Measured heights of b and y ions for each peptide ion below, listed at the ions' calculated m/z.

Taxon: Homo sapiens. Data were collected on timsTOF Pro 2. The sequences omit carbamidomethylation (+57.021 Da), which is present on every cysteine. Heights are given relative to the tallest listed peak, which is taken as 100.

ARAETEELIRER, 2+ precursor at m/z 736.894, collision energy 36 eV
m/z: 304.162, RelativeIntensity: 100, label: y2
m/z: 428.225, RelativeIntensity: 38, label: b4
m/z: 658.315, RelativeIntensity: 87, label: b6
m/z: 686.431, RelativeIntensity: 38, label: y5
m/z: 787.358, RelativeIntensity: 63, label: b7
m/z: 1169.627, RelativeIntensity: 17, label: b10
m/z: 1245.643, RelativeIntensity: 22, label: y10
m/z: 1298.670, RelativeIntensity: 50, label: b11

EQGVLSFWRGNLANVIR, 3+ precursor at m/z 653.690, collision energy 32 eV
m/z: 258.108, RelativeIntensity: 41, label: b2
m/z: 315.130, RelativeIntensity: 26, label: b3
m/z: 414.198, RelativeIntensity: 13, label: b4
m/z: 501.314, RelativeIntensity: 43, label: y4
m/z: 506.804, RelativeIntensity: 13, label: y9^2
m/z: 572.352, RelativeIntensity: 27, label: y5
m/z: 599.844, RelativeIntensity: 100, label: y10^2
m/z: 614.314, RelativeIntensity: 56, label: b6
m/z: 673.378, RelativeIntensity: 22, label: y11^2
m/z: 685.436, RelativeIntensity: 11, label: y6
m/z: 716.894, RelativeIntensity: 71, label: y12^2
m/z: 773.436, RelativeIntensity: 99, label: y13^2
m/z: 822.970, RelativeIntensity: 24, label: y14^2
m/z: 836.434, RelativeIntensity: 12, label: b15^2
m/z: 851.481, RelativeIntensity: 78, label: y15^2
m/z: 915.510, RelativeIntensity: 49, label: y16^2
m/z: 1160.585, RelativeIntensity: 48, label: b10

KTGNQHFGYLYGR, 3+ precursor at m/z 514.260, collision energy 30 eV
m/z: 287.171, RelativeIntensity: 73, label: b3
m/z: 407.204, RelativeIntensity: 100, label: b7^2
m/z: 506.754, RelativeIntensity: 21, label: y8^2
m/z: 508.288, RelativeIntensity: 55, label: y4
m/z: 656.315, RelativeIntensity: 18, label: y11^2
m/z: 666.332, RelativeIntensity: 58, label: b6
m/z: 671.351, RelativeIntensity: 71, label: y5
m/z: 706.839, RelativeIntensity: 34, label: y12^2
m/z: 728.373, RelativeIntensity: 87, label: y6
m/z: 875.441, RelativeIntensity: 19, label: y7
m/z: 1012.500, RelativeIntensity: 84, label: y8
m/z: 1254.601, RelativeIntensity: 37, label: y10

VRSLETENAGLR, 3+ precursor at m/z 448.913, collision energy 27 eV
m/z: 175.119, RelativeIntensity: 39, label: y1
m/z: 256.177, RelativeIntensity: 20, label: b2
m/z: 288.203, RelativeIntensity: 11, label: y2
m/z: 343.209, RelativeIntensity: 24, label: b3
m/z: 345.224, RelativeIntensity: 50, label: y3
m/z: 416.262, RelativeIntensity: 100, label: y4
m/z: 456.293, RelativeIntensity: 41, label: b4
m/z: 530.305, RelativeIntensity: 47, label: y5
m/z: 585.336, RelativeIntensity: 42, label: b5
m/z: 659.347, RelativeIntensity: 46, label: y6
m/z: 686.383, RelativeIntensity: 21, label: b6
m/z: 760.395, RelativeIntensity: 24, label: y7
m/z: 815.426, RelativeIntensity: 12, label: b7
m/z: 929.469, RelativeIntensity: 5, label: b8

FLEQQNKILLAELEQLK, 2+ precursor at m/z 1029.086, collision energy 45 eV
m/z: 388.255, RelativeIntensity: 73, label: y3
m/z: 517.298, RelativeIntensity: 70, label: y4
m/z: 630.382, RelativeIntensity: 82, label: y5
m/z: 646.320, RelativeIntensity: 64, label: b5
m/z: 760.362, RelativeIntensity: 33, label: b6
m/z: 943.546, RelativeIntensity: 100, label: y8
m/z: 1114.625, RelativeIntensity: 64, label: b9
m/z: 1169.714, RelativeIntensity: 33, label: y10
m/z: 1298.747, RelativeIntensity: 70, label: b11

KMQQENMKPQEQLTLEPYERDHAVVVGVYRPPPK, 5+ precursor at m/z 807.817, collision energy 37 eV
m/z: 260.143, RelativeIntensity: 83, label: b2
m/z: 388.201, RelativeIntensity: 36, label: b3
m/z: 428.756, RelativeIntensity: 100, label: y7^2
m/z: 438.271, RelativeIntensity: 56, label: y4
m/z: 506.801, RelativeIntensity: 56, label: y9^2
m/z: 556.335, RelativeIntensity: 95, label: y10^2
m/z: 594.372, RelativeIntensity: 32, label: y5
m/z: 622.300, RelativeIntensity: 89, label: b10^2
m/z: 750.850, RelativeIntensity: 62, label: b12^2
m/z: 757.436, RelativeIntensity: 42, label: y6
m/z: 759.345, RelativeIntensity: 35, label: b6
m/z: 807.392, RelativeIntensity: 86, label: b13^2
m/z: 890.386, RelativeIntensity: 15, label: b7
m/z: 913.525, RelativeIntensity: 79, label: y8
m/z: 1012.594, RelativeIntensity: 65, label: y9
m/z: 1018.481, RelativeIntensity: 71, label: b8
m/z: 1040.060, RelativeIntensity: 79, label: y18^2
m/z: 1111.662, RelativeIntensity: 73, label: y10
m/z: 1210.731, RelativeIntensity: 33, label: y11
m/z: 1211.647, RelativeIntensity: 35, label: y21^2

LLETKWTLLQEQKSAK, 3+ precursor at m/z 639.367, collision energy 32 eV
m/z: 305.182, RelativeIntensity: 50, label: y3
m/z: 386.224, RelativeIntensity: 63, label: b6^2
m/z: 433.277, RelativeIntensity: 58, label: y4
m/z: 561.336, RelativeIntensity: 34, label: y5
m/z: 573.330, RelativeIntensity: 24, label: y10^2
m/z: 585.361, RelativeIntensity: 11, label: b5
m/z: 690.378, RelativeIntensity: 26, label: y6
m/z: 730.417, RelativeIntensity: 100, label: y12^2
m/z: 771.440, RelativeIntensity: 13, label: b6
m/z: 780.941, RelativeIntensity: 79, label: y13^2
m/z: 818.437, RelativeIntensity: 27, label: y7
m/z: 845.462, RelativeIntensity: 69, label: y14^2
m/z: 872.488, RelativeIntensity: 11, label: b7
m/z: 885.493, RelativeIntensity: 32, label: b15^2
m/z: 902.004, RelativeIntensity: 56, label: y15^2
m/z: 931.521, RelativeIntensity: 27, label: y8
m/z: 985.572, RelativeIntensity: 44, label: b8
m/z: 1098.656, RelativeIntensity: 23, label: b9
m/z: 1145.652, RelativeIntensity: 23, label: y10

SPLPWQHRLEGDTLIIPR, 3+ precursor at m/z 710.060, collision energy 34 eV
m/z: 298.176, RelativeIntensity: 9, label: b3
m/z: 306.216, RelativeIntensity: 76, label: y5^2
m/z: 395.229, RelativeIntensity: 32, label: b4
m/z: 498.340, RelativeIntensity: 22, label: y4
m/z: 563.827, RelativeIntensity: 28, label: y10^2
m/z: 611.424, RelativeIntensity: 47, label: y5
m/z: 622.830, RelativeIntensity: 18, label: b10^2
m/z: 641.878, RelativeIntensity: 30, label: y11^2
m/z: 709.367, RelativeIntensity: 23, label: b6
m/z: 710.407, RelativeIntensity: 49, label: y12^2
m/z: 712.472, RelativeIntensity: 19, label: y6
m/z: 774.436, RelativeIntensity: 59, label: y13^2
m/z: 815.920, RelativeIntensity: 12, label: b14^2
m/z: 827.499, RelativeIntensity: 14, label: y7
m/z: 846.426, RelativeIntensity: 25, label: b7
m/z: 867.476, RelativeIntensity: 23, label: y14^2
m/z: 872.462, RelativeIntensity: 25, label: b15^2
m/z: 884.520, RelativeIntensity: 40, label: y8
m/z: 916.002, RelativeIntensity: 100, label: y15^2
m/z: 972.544, RelativeIntensity: 44, label: y16^2
m/z: 1013.563, RelativeIntensity: 12, label: y9

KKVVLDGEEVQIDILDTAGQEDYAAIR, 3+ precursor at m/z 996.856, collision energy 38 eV
m/z: 430.277, RelativeIntensity: 14, label: y4
m/z: 455.334, RelativeIntensity: 61, label: b4
m/z: 483.238, RelativeIntensity: 72, label: y8^2
m/z: 568.418, RelativeIntensity: 96, label: b5
m/z: 593.341, RelativeIntensity: 28, label: y5
m/z: 613.343, RelativeIntensity: 15, label: b11^2
m/z: 655.305, RelativeIntensity: 59, label: y12^2
m/z: 683.445, RelativeIntensity: 45, label: b6
m/z: 708.367, RelativeIntensity: 38, label: y6
m/z: 727.398, RelativeIntensity: 61, label: b13^2
m/z: 783.940, RelativeIntensity: 15, label: b14^2
m/z: 837.410, RelativeIntensity: 49, label: y7
m/z: 840.483, RelativeIntensity: 49, label: b15^2
m/z: 948.520, RelativeIntensity: 51, label: b17^2
m/z: 965.469, RelativeIntensity: 34, label: y8
m/z: 984.038, RelativeIntensity: 18, label: b18^2
m/z: 998.552, RelativeIntensity: 19, label: b9
m/z: 1012.549, RelativeIntensity: 15, label: b19^2
m/z: 1022.490, RelativeIntensity: 100, label: y9
m/z: 1076.578, RelativeIntensity: 15, label: b20^2
m/z: 1093.527, RelativeIntensity: 65, label: y10
m/z: 1280.145, RelativeIntensity: 15, label: b23^2
m/z: 1309.602, RelativeIntensity: 14, label: y12
m/z: 1317.151, RelativeIntensity: 19, label: y24^2
m/z: 1351.182, RelativeIntensity: 18, label: b25^2
m/z: 1407.724, RelativeIntensity: 35, label: b26^2
m/z: 1650.797, RelativeIntensity: 15, label: y15

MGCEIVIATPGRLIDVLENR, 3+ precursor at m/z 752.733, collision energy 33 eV
m/z: 289.162, RelativeIntensity: 43, label: y2
m/z: 349.100, RelativeIntensity: 74, label: b3
m/z: 373.196, RelativeIntensity: 23, label: y6^2
m/z: 478.142, RelativeIntensity: 26, label: b4
m/z: 531.289, RelativeIntensity: 6, label: y4
m/z: 591.227, RelativeIntensity: 37, label: b5
m/z: 592.841, RelativeIntensity: 27, label: y10^2
m/z: 630.357, RelativeIntensity: 20, label: y5
m/z: 641.367, RelativeIntensity: 48, label: y11^2
m/z: 690.295, RelativeIntensity: 18, label: b6
m/z: 691.891, RelativeIntensity: 27, label: y12^2
m/z: 727.410, RelativeIntensity: 14, label: y13^2
m/z: 745.384, RelativeIntensity: 7, label: y6
m/z: 783.952, RelativeIntensity: 24, label: y14^2
m/z: 803.379, RelativeIntensity: 28, label: b7
m/z: 833.486, RelativeIntensity: 100, label: y15^2
m/z: 874.416, RelativeIntensity: 6, label: b8
m/z: 890.028, RelativeIntensity: 39, label: y16^2
m/z: 954.549, RelativeIntensity: 45, label: y17^2
m/z: 1034.565, RelativeIntensity: 42, label: y18^2
m/z: 1063.075, RelativeIntensity: 14, label: y19^2